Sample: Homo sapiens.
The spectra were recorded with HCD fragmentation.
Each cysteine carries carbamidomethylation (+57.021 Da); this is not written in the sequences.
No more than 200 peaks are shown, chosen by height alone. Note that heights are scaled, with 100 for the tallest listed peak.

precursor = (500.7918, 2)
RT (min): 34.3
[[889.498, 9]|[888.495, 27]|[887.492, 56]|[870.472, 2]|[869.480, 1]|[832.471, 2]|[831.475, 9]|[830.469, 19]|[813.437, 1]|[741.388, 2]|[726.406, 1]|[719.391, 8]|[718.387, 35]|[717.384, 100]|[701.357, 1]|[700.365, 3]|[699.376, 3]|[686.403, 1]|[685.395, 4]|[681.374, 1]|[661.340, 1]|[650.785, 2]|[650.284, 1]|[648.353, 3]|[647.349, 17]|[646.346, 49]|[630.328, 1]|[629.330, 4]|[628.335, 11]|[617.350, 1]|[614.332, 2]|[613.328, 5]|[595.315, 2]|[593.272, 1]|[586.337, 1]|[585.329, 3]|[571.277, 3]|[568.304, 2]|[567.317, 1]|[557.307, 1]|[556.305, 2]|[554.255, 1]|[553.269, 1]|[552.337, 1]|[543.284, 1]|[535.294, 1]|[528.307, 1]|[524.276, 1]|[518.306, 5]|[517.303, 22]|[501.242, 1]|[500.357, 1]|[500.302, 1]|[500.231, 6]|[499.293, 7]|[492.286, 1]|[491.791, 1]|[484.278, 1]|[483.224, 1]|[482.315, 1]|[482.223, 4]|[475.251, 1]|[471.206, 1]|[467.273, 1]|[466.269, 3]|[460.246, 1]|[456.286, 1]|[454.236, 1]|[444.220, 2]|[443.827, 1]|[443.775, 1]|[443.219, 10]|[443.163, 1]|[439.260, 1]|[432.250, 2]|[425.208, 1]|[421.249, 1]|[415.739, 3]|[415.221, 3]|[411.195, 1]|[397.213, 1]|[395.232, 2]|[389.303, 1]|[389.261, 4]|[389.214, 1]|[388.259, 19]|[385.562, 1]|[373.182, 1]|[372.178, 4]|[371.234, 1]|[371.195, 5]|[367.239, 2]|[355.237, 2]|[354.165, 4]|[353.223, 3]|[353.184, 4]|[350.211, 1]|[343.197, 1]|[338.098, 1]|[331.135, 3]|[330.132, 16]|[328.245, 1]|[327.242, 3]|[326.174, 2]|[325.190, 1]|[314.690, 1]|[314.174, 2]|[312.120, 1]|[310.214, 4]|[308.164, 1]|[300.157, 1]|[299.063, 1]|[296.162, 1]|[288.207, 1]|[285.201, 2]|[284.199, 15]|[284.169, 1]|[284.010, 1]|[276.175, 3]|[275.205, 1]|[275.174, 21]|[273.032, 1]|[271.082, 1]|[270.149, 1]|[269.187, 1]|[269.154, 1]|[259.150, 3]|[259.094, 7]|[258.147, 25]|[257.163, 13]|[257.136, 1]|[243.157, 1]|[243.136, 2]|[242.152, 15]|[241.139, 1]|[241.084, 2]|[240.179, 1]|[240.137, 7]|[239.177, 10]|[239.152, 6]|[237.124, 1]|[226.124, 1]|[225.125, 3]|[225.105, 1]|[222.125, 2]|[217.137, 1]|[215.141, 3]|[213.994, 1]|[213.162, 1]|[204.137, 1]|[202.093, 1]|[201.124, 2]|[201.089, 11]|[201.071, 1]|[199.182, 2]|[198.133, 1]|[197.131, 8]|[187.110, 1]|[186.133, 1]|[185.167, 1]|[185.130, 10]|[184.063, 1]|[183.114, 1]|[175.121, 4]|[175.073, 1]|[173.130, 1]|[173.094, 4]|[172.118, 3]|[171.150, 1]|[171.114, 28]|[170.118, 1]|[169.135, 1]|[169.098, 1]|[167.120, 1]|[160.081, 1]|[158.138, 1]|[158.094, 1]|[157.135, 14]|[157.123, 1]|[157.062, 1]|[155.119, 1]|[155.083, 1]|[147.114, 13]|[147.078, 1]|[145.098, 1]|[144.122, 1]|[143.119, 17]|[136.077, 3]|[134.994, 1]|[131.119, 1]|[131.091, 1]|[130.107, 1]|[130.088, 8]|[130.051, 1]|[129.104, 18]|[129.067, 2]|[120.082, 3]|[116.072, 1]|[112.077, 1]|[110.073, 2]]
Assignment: LGLAEEIQK 99%
Modifications: none | Molecular formula: C44H77N11O15 | Explained intensity: 82% | Bond coverage: 8 of 8 | Protein's organism: Homo sapiens | Stretches of unproven order: none
Explained peaks:
m/z 147.114: y1
m/z 275.174: y2
m/z 388.259: y3
m/z 517.303: y4
m/z 646.346: y5
m/z 717.384: y6
m/z 830.469: y7
m/z 415.739: y7 2+
m/z 887.492: y8
m/z 171.114: b2
m/z 284.199: b3
m/z 355.237: b4
m/z 484.278: b5
m/z 613.328: b6
m/z 726.406: b7
m/z 129.104: y1-H2O
m/z 130.088: y1-NH3
m/z 257.163: y2-H2O
m/z 258.147: y2-NH3
m/z 371.234: y3-NH3
m/z 499.293: y4-H2O
m/z 628.335: y5-H2O
m/z 699.376: y6-H2O
m/z 700.365: y6-NH3
m/z 813.437: y7-NH3
m/z 869.480: y8-H2O
m/z 870.472: y8-NH3
m/z 466.269: b5-H2O
m/z 595.315: b6-H2O
m/z 143.119: a2
m/z 327.242: a4
m/z 456.286: a5
m/z 585.329: a6
m/z 491.791: precursor-H2O 2+
m/z 157.135: internal LA-CO
m/z 173.094: internal AE-CO
m/z 185.130: internal LA
m/z 201.089: internal AE
m/z 215.141: internal EI-CO
m/z 225.125: internal EI-H2O
m/z 241.084: internal EE-H2O
m/z 242.152: internal IQ
m/z 243.136: internal EI
m/z 259.094: internal EE
m/z 296.162: internal LAE-H2O
m/z 312.120: internal AEE-H2O
m/z 314.174: internal LAE
m/z 330.132: internal AEE
m/z 353.184: internal EIQ-H2O
m/z 371.195: internal EIQ
m/z 372.178: internal EEI
m/z 443.219: internal LAEE
m/z 130.107: y1-H2O 13C
m/z 131.091: y1-NH3 13C
m/z 144.122: a2 13C
m/z 158.138: internal LA-CO 13C
m/z 172.118: b2 13C
m/z 186.133: internal LA 13C
m/z 202.093: internal AE 13C
m/z 243.157: internal IQ 13C
m/z 259.150: y2-NH3 13C
m/z 276.175: y2 13C
m/z 285.201: b3 13C
m/z 328.245: a4 13C
m/z 331.135: internal AEE 13C
m/z 373.182: internal EEI 13C
m/z 389.261: y3 13C
m/z 444.220: internal LAEE 13C
m/z 467.273: b5-H2O 13C
m/z 518.306: y4 13C
m/z 586.337: a6 13C
m/z 614.332: b6 13C
m/z 647.349: y5 13C
m/z 648.353: y5 13C2
m/z 718.387: y6 13C
m/z 719.391: y6 13C2
m/z 831.475: y7 13C
m/z 832.471: y7 13C2
m/z 888.495: y8 13C
m/z 889.498: y8 13C2